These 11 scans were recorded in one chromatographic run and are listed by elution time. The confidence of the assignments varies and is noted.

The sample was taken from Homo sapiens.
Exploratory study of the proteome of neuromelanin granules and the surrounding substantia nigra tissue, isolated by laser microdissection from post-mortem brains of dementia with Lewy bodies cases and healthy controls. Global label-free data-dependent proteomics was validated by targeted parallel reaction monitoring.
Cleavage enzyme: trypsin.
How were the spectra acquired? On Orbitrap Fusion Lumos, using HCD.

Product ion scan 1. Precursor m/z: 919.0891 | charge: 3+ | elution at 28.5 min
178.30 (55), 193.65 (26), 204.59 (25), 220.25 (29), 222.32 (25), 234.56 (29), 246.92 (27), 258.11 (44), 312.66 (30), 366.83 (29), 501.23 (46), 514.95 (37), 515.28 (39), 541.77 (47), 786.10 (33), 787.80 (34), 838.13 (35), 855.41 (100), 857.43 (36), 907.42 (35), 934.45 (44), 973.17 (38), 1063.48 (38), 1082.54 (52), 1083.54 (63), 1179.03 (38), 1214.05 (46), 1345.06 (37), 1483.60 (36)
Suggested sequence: AEGAATEEEGTPK[Carbamidomethyl]ESEPQAAAEPAEAK
Confidence: very low, 15%
Next best: AEGAATEEEGTPKE[Carbamidomethyl]SEPQAAAEPAEAK (very low, 10%); AEGAATEEEGTPKESE[Carbamidomethyl]PQAAAEPAEAK (very low, 10%); anything else (moderate, 65%)
Measured neutral mass: 2754.245 Da
Fragment matches for the first candidate:
| m/z | ion |
|---|---|
| 855.41 | y16^2+ |
| 1083.54 | y11 iso1 |
| 1082.54 | y11 |
| 541.77 | y11^2+ |
| 1214.05 | y23^2+ |
| 501.23 | b6 |
| 934.45 | y18^2+ |
| 258.11 | b3 |
| 515.28 | y5 |
| 1063.48 | y20^2+ |
| 857.43 | y9 |

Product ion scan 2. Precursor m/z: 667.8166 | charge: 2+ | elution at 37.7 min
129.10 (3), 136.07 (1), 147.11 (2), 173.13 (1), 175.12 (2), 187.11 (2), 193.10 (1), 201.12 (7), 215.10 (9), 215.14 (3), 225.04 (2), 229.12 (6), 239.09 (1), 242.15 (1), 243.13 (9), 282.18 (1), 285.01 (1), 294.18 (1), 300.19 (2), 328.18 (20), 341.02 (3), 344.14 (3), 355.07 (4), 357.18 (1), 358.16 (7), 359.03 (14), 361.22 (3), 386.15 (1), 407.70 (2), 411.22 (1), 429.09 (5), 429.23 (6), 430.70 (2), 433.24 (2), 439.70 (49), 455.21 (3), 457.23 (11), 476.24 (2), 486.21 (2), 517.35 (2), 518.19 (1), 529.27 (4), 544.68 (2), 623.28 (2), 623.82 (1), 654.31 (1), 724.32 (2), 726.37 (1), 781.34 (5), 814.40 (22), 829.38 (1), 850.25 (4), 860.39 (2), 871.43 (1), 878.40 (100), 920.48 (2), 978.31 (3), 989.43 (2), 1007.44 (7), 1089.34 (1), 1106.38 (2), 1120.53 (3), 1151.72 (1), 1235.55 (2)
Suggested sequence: VDLEPGTM[Oxidation]DSVR
Confidence: very high, 99%
Next best: nothing close
Theoretical neutral mass: 1333.6184 Da; Mass error: +0.2 ppm; Bonds covered: 10 of 11; Measured neutral mass: 1333.619 Da; Termini: one end was not made by the enzyme
Fragment matches:
| m/z | ion |
|---|---|
| 878.40 | y8 |
| 439.70 | y8^2+ |
| 814.40 | y8-64 |
| 328.18 | b3 |
| 457.23 | b4 |
| 243.13 | int. LE |
| 215.10 | b2 |
| 201.12 | int. DL-28 |
| 1007.44 | y9 |
| 358.16 | int. DLE |
| 429.23 | a4 |
| 229.12 | int. DL |
| 781.34 | y7 |
| 215.14 | int. LE-28 |
| 455.21 | int. DLEP |
| 1120.53 | y10 |
| 361.22 | y3 |
| 175.12 | y1 |
| 476.24 | y4 |
| 1235.55 | y11 |
| 430.70 | y8-18^2+ |
| 407.70 | y8-64^2+ |
| 989.43 | y9-18 |
| 300.19 | a3 |
| 623.28 | y5 |
| 724.32 | y6 |
| 860.39 | y8-18 |
| 187.11 | a2 |
| 518.19 | int. PGTM[Oxidation]D |

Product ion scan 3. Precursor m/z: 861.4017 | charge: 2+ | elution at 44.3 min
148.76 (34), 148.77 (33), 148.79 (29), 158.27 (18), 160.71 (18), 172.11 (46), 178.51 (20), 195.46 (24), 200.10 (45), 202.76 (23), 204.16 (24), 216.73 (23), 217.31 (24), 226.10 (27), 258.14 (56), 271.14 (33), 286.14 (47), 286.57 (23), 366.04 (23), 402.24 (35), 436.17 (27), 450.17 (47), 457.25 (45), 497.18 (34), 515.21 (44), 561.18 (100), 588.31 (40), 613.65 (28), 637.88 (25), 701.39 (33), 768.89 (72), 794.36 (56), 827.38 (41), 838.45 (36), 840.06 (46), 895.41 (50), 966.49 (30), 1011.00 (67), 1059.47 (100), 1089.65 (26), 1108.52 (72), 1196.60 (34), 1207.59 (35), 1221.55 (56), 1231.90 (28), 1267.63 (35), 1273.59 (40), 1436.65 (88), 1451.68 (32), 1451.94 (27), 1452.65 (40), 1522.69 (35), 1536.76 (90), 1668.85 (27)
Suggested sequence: [Carbamidomethyl]-AAAEDVNVTFEDQQK
Confidence: very low, 35%
Next best: anything else (moderate, 65%)
Measured neutral mass: 1720.789 Da
Fragment matches:
| m/z | ion |
|---|---|
| 1108.52 | y9 |
| 794.36 | y6 |
| 258.14 | y2-17 |
| 895.41 | y7 |
| 172.11 | a2 |
| 200.10 | b2 |
| 515.21 | b5 |
| 827.38 | b8 |
| 1207.59 | y10 |
| 1522.69 | y13 |
| 271.14 | b3 |

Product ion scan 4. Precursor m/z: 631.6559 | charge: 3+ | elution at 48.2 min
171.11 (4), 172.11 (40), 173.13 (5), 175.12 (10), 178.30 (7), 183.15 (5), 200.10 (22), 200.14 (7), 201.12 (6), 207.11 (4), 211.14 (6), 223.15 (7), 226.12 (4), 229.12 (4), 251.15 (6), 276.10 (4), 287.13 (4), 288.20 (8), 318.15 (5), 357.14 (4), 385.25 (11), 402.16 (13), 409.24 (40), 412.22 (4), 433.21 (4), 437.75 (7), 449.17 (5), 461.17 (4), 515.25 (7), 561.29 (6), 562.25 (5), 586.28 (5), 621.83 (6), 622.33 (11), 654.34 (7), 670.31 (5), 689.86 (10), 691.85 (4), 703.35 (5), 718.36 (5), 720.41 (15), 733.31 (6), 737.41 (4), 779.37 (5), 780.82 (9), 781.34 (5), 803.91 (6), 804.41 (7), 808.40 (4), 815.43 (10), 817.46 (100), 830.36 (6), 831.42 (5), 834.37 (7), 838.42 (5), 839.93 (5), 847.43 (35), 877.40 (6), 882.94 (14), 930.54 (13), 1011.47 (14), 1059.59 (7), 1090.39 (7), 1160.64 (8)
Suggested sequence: [Carbamidomethyl]-AASDIAM[Oxidation]TELPPTHPIR
Confidence: high, 85%
Next best: anything else (very low, 15%)
Theoretical neutral mass: 1891.9462 Da; Mass error: -0.2 ppm; Bonds covered: 14 of 16; Species: Homo sapiens; Measured neutral mass: 1891.946 Da
Fragment matches:
| m/z | ion |
|---|---|
| 817.46 | y7 |
| 172.11 | a2 |
| 409.24 | y7^2+ |
| 847.43 | y15^2+ |
| 200.10 | b2 |
| 720.41 | y6 |
| 882.94 | y16^2+ |
| 930.54 | y8 |
| 402.16 | b4 |
| 385.25 | y3 |
| 689.86 | y12^2+ |
| 815.43 | y15-64^2+ |
| 175.12 | y1 |
| 1160.64 | y10 |
| 288.20 | y2 |
| 1059.59 | y9 |
| 804.41 | y14^2+ iso1 |
| 654.34 | y11^2+ |
| 515.25 | b5 |
| 803.91 | y14^2+ |
| 733.31 | b7 |
| 211.14 | int. LP |
| 201.12 | int. DI-28 |
| 183.15 | int. LP-28 |
| 586.28 | b6 |
| 838.42 | y15-18^2+ |
| 449.17 | int. AM[Oxidation]TE |
| 287.13 | b3 |
| 433.21 | int. IAM[Oxidation]T |
| 229.12 | int. DI |

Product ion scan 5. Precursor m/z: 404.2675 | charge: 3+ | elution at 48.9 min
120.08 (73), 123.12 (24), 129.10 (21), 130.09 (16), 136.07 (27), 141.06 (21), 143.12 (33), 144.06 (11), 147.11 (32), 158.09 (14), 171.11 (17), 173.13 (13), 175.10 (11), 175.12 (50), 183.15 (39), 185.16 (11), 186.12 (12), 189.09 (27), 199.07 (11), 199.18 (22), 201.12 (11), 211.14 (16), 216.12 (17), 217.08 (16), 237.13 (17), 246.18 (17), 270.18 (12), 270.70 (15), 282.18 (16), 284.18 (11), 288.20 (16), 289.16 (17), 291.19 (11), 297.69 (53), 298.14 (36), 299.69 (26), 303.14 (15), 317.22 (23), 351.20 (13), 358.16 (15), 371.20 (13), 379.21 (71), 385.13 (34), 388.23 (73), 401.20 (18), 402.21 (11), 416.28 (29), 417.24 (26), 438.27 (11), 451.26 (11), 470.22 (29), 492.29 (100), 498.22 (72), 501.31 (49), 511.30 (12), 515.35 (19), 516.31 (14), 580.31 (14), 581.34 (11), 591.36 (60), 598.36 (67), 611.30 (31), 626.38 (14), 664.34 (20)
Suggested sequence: [Carbamidomethyl]-LKVGLQVVAVK
Confidence: very low, 35%
Next best: anything else (moderate, 65%)
Measured neutral mass: 1209.781 Da
Fragment matches:
| m/z | ion |
|---|---|
| 143.12 | a1 |
| 147.11 | y1 |
| 416.28 | y4 |
| 317.22 | y3 |
| 129.10 | y1-18 |
| 515.35 | y5 |
| 246.18 | y2 |
| 171.11 | b1 |
| 282.18 | b2-17 |
| 130.09 | y1-17 |
| 626.38 | y6-17 |
| 438.27 | b4-17 |

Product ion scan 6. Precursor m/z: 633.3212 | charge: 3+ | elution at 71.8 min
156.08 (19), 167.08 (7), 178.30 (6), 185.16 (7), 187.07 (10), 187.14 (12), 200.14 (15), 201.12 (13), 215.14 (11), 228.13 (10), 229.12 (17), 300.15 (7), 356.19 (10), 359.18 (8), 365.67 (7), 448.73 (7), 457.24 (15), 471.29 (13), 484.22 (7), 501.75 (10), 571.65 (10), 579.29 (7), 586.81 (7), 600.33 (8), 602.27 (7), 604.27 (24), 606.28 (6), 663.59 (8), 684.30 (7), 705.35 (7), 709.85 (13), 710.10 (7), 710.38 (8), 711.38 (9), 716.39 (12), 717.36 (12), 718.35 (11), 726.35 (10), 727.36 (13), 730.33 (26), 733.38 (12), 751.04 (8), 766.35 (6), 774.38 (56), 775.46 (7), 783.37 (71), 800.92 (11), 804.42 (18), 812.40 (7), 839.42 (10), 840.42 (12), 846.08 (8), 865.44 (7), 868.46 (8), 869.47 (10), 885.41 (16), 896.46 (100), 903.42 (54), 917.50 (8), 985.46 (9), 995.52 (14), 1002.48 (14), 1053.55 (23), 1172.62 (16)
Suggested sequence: VIHDNFGIVEGLM[Oxidation]TTVH
Confidence: very high, 99%
Next best: nothing close
Theoretical neutral mass: 1896.9404 Da; Mass error: +0.7 ppm; Bonds covered: 11 of 16; Species: Homo sapiens; Measured neutral mass: 1896.942 Da; Termini: one end was not made by the enzyme
Fragment matches:
| m/z | ion |
|---|---|
| 896.46 | b8 |
| 783.37 | b7 |
| 774.38 | y7 |
| 903.42 | y8 |
| 604.27 | y5 |
| 156.08 | y1 |
| 229.12 | int. VE |
| 885.41 | y8-18 |
| 457.24 | y4 |
| 1002.48 | y9 |
| 995.52 | b9 |
| 201.12 | int. TV |
| 717.36 | y6 |
| 356.19 | y3 |
| 839.42 | y8-64 |
| 726.35 | b6 |
| 501.75 | y9^2+ |
| 187.07 | int. EG |
| 868.46 | a8 |
| 359.18 | y6^2+ |
| 710.38 | y7-64 |
| 185.16 | a2 |
| 448.73 | b8^2+ |
| 579.29 | b5 |
| 300.15 | int. EGL |
| 766.35 | b7-17 |

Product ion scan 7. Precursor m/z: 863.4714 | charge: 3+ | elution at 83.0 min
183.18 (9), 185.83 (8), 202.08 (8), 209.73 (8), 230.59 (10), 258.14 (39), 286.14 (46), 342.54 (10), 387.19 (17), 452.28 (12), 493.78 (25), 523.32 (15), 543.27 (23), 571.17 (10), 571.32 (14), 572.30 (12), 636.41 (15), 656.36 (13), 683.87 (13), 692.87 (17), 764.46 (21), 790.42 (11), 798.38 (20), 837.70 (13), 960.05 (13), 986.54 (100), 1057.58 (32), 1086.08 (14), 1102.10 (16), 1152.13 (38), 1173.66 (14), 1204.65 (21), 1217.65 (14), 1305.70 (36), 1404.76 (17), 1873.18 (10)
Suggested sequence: [Carbamidomethyl]-VETGVLKP[Oxidation]GMVVTFAPVNVTTEVK
Confidence: very low, 20%
Next best: [Carbamidomethyl]-VETGVLKPGM[Oxidation]VVTFAPVNVTTEVK (very low, 15%); anything else (moderate, 65%)
Measured neutral mass: 2587.392 Da
Fragment matches for the first candidate:
| m/z | ion |
|---|---|
| 986.54 | y9 |
| 286.14 | b2 |
| 258.14 | a2 |
| 1152.13 | y22^2+ |
| 1305.70 | y12 |
| 1057.58 | y10 |
| 493.78 | y9^2+ |
| 543.27 | b5 |
| 1204.65 | y11 |
| 692.87 | b13^2+ |
| 387.19 | b3 |
| 1404.76 | y13 |
| 656.36 | b6 |
| 683.87 | b13-18^2+ |
| 790.42 | y7 |

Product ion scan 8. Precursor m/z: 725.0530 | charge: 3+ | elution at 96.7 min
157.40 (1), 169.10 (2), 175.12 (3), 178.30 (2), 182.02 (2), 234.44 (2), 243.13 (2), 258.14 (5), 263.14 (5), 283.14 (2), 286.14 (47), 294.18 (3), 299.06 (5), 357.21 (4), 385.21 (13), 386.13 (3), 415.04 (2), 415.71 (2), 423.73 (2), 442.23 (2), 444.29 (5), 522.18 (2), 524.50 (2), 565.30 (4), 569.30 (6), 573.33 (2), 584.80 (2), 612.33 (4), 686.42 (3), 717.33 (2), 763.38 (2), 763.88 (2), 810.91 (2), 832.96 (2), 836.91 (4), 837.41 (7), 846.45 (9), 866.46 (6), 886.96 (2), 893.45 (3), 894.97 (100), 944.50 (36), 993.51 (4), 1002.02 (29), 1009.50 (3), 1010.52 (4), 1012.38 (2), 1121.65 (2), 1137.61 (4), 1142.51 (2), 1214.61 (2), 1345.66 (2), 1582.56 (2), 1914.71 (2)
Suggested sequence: [Carbamidomethyl]-IDVPANRYDLLC[Carbamidomethyl]LEGLVR
Confidence: high, 85%
Next best: anything else (very low, 15%)
Theoretical neutral mass: 2172.1361 Da; Mass error: +0.5 ppm; Bonds covered: 9 of 17; Species: Homo sapiens; Measured neutral mass: 2172.137 Da
Fragment matches:
| m/z | ion |
|---|---|
| 894.97 | y15^2+ |
| 286.14 | b2 |
| 944.50 | y16^2+ |
| 1002.02 | y17^2+ |
| 385.21 | b3 |
| 846.45 | y7 |
| 444.29 | y4 |
| 258.14 | a2 |
| 993.51 | y17-17^2+ |
| 357.21 | a3 |
| 686.42 | y6 |
| 175.12 | y1 |
| 1214.61 | b10 |
| 717.33 | int. PANRYD |
| 423.73 | y7^2+ |
| 169.10 | int. PA |
| 573.33 | y5 |
| 243.13 | int. LE |

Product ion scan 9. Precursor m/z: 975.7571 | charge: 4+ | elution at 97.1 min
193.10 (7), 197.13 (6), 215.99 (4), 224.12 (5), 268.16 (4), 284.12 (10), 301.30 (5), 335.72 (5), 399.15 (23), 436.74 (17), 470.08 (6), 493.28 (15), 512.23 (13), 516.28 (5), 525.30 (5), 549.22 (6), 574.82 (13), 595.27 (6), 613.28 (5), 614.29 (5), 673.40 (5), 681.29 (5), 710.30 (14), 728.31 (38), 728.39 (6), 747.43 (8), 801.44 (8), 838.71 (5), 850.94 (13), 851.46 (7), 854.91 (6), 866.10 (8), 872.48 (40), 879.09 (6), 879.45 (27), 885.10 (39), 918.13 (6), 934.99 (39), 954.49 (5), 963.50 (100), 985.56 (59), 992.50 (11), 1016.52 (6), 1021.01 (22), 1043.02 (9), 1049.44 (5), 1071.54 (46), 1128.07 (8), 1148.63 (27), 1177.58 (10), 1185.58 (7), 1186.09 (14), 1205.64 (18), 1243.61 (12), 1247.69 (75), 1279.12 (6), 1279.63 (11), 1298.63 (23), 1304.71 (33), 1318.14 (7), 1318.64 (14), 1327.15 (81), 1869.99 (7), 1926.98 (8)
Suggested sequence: KGSITSVQAIYVPADDLTDPAPATTFAH[Carbamidomethyl]LDATTVLSR
Confidence: very low, 25%
Next best: KGSITSVQAIYVPADDLTDPAPATTFAHLD[Carbamidomethyl]ATTVLSR (very low, 5%); KGSITSVQAIYVPADDLTD[Carbamidomethyl]PAPATTFAHLDATTVLSR (very low, 5%); anything else (moderate, 65%)
Measured neutral mass: 3898.999 Da
Fragment matches for the first candidate:
| m/z | ion |
|---|---|
| 963.50 | y18^2+ |
| 1327.15 | y25^2+ |
| 1247.69 | b12 |
| 985.56 | b10 |
| 1071.54 | y20^2+ |
| 872.48 | b9 |
| 885.10 | y25^3+ |
| 1148.63 | b11 |
| 879.45 | y16^2+ |
| 399.15 | int. PADD |
| 1021.01 | y19^2+ |
| 436.74 | b9^2+ |
| 493.28 | b10^2+ |
| 1318.64 | y25-17^2+ |
| 1186.09 | y22^2+ iso1 |
| 512.23 | int. PADDL |
| 574.82 | b11^2+ |
| 284.12 | int. PAD |
| 747.43 | y7 |
| 801.44 | b8 |
| 1128.07 | y21^2+ |
| 1185.58 | y22^2+ |
| 1318.14 | y25-18^2+ |
| 918.13 | y26^3+ |
| 197.13 | int. VP |
| 613.28 | int. PADDLT |
| 954.49 | y18-18^2+ |

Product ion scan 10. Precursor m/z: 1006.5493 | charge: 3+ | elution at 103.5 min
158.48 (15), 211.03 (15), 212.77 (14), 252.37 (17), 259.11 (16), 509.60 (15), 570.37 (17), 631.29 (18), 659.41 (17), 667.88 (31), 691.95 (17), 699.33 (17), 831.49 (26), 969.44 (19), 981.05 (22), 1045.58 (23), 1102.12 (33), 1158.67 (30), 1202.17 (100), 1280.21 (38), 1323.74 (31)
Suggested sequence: EGNASGVSLLEALDTILPPTRPTDK[Carbamidomethyl]PLR
Confidence: very low, 35%
Next best: anything else (moderate, 65%)
Measured neutral mass: 3016.626 Da
Fragment matches:
| m/z | ion |
|---|---|
| 1202.17 | y21^2+ |
| 1280.21 | y23^2+ |
| 1102.12 | y19^2+ |
| 667.88 | y11^2+ |
| 1323.74 | y24^2+ |
| 1158.67 | y20^2+ |
| 831.49 | y14^2+ |
| 1045.58 | y18^2+ |
| 981.05 | y17^2+ |
| 570.37 | y4 |

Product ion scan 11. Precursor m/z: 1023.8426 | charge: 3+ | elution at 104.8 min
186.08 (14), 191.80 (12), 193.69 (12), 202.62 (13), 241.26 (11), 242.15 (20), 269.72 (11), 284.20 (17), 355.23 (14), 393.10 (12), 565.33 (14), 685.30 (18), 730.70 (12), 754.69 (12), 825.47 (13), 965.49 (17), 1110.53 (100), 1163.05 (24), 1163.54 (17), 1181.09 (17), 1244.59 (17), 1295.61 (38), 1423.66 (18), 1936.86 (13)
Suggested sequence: LGLALNYSVFYYEIQNAPEQAC[Carbamidomethyl]H[Carbamidomethyl]LAK
Confidence: very low, 30%
Next best: LGLALNYSVFYYEIQNAPE[Carbamidomethyl]QAC[Carbamidomethyl]HLAK (very low, 10%); anything else (low, 60%)
Measured neutral mass: 3068.506 Da
Fragment matches for the first candidate:
| m/z | ion |
|---|---|
| 1110.53 | y9 |
| 1295.61 | y11 |
| 1163.05 | y19^2+ |
| 242.15 | int. IQ |
| 1423.66 | y12 |
| 1244.59 | y20^2+ |
| 1163.54 | y10-18 |
| 284.20 | b3 |
| 355.23 | b4 |
| 565.33 | b6-17 |